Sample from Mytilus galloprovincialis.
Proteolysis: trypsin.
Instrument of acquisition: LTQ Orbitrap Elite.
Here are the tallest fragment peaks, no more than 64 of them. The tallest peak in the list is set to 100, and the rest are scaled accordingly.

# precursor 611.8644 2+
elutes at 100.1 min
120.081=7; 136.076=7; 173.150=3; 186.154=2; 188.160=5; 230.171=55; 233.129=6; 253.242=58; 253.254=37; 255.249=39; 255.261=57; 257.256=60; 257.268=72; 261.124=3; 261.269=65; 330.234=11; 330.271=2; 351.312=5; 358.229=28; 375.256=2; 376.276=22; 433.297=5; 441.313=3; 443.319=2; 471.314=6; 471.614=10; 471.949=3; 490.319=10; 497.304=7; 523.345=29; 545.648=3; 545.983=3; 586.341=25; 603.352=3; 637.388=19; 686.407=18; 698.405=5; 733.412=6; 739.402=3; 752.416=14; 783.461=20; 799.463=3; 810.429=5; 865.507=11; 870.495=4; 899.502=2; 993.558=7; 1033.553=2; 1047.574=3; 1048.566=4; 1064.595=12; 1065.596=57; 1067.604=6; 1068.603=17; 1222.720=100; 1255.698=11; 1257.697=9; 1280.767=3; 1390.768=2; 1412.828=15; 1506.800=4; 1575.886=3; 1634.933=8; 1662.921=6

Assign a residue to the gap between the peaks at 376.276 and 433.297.
Subtraction gives 57.021, which matches the residue mass of glycine (G) (57.021).

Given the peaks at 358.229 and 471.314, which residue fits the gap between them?
Peak-to-peak difference 113.085; matches leucine or isoleucine (L/I), residue mass 113.084.

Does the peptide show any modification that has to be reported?
Yes. To report: a TMT 6/10/11-plex tag on the N-terminus and a TMT 6/10/11-plex tag on K7.

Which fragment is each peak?
ion	m/z
y1	376.276
y2	433.297
y3	490.319
y4	637.388
y5	752.416
y6	865.507
b1	358.229
b2	471.314
b3	586.341
b4	733.412
a1	330.234
a2	443.319
prec-NH3++	603.352
prec	1222.720
imm(F)	120.081
tag ion	230.171

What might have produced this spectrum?
[+229.1629]-QIDFGGK[+229.1629]
Assignment confidence: 0.99
Probable second peptide in the scan: [+229.1629]-QRPSEIK[+229.1629]DYSPYFK[+229.1629] [z=4] - y2 523.345, y3 686.407, y4 783.461, y5 870.495, y6 1033.553, b8 1412.828, b9 1575.886, b10 1662.921